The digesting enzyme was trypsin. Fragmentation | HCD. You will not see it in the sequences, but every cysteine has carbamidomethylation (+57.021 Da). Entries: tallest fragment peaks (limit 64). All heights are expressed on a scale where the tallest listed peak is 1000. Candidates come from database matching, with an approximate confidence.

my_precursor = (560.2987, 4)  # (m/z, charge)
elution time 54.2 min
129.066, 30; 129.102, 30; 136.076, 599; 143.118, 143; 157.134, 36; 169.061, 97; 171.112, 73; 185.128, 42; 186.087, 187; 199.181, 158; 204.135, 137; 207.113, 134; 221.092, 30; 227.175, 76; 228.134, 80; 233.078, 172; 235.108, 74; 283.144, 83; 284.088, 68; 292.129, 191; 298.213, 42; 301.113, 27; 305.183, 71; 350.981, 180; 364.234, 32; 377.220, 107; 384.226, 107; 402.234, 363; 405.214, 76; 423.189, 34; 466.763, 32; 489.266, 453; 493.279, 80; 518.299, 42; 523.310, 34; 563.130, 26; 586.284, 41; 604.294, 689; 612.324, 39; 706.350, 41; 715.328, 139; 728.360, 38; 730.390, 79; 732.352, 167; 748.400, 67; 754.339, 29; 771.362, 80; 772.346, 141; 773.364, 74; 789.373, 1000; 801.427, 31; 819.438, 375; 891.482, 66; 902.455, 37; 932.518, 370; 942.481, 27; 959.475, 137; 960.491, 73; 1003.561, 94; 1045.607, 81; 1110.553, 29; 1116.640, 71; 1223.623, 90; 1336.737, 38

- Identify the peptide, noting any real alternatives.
  1. LIHEPSAALLAYGIGQDSPTGK: 0.99

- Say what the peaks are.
  204.135 is y2 +GK; 305.183 is y3 +T; 402.234 is y4 +P; 489.266 is y5 +S; 604.294 is y6 +D; 732.352 is y7 +Q; 789.373 is y8 +G; 902.455 is y9 +I; 959.475 is y10 +G; 227.175 is b2 +LI; 364.234 is b3 +H; 493.279 is b4 +E; 748.400 is b7 +PSA; 819.438 is b8 +A; 932.518 is b9 +L; 466.763 is b9^2; 1045.607 is b10 +L; 523.310 is b10^2; 1116.640 is b11 +A; 1336.737 is b13 +YG; 129.102 is y1-18; 384.226 is y4-18; 586.284 is y6-18; 715.328 is y7-17; 771.362 is y8-18; 772.346 is y8-17; 730.390 is b7-18; 801.427 is b8-18; 199.181 is a2; 143.118 is int(GI-28); 157.134 is int(AL-28); 171.112 is int(GI); 185.128 is int(AL); 186.087 is int(GQ); 207.113 is int(AY-28); 221.092 is int(YG); 228.134 is int(GIG); 235.108 is int(AY); 292.129 is int(AYG); 298.213 is int(ALL); 301.113 is int(GQD); 405.214 is int(LAYG); 136.076 is immonium Y